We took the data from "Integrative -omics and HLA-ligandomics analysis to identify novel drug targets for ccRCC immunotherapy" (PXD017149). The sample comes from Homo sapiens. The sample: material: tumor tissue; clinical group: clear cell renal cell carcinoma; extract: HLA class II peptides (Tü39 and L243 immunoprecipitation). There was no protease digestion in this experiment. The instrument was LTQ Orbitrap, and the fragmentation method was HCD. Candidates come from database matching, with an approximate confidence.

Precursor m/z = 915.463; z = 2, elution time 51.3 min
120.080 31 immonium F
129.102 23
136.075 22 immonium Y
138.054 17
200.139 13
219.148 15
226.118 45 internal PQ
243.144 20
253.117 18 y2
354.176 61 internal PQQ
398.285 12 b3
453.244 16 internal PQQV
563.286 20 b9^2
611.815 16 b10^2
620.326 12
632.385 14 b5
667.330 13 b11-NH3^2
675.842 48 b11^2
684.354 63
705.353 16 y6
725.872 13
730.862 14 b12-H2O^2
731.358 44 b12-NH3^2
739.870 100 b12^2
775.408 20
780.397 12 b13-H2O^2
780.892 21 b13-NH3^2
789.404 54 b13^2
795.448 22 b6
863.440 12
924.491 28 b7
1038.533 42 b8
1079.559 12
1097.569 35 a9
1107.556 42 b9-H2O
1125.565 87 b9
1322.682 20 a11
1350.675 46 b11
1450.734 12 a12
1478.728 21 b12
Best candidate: KIRAYYENSPQQVFS (prob. 99%)
Matched intensity: 81% | Source protein: Complement C3 (C3, P01024) | Residues: 205-219 | Neutral mass: 1828.911 Da | Order taken from the database: K1-R3, A4-Y5, F14-S15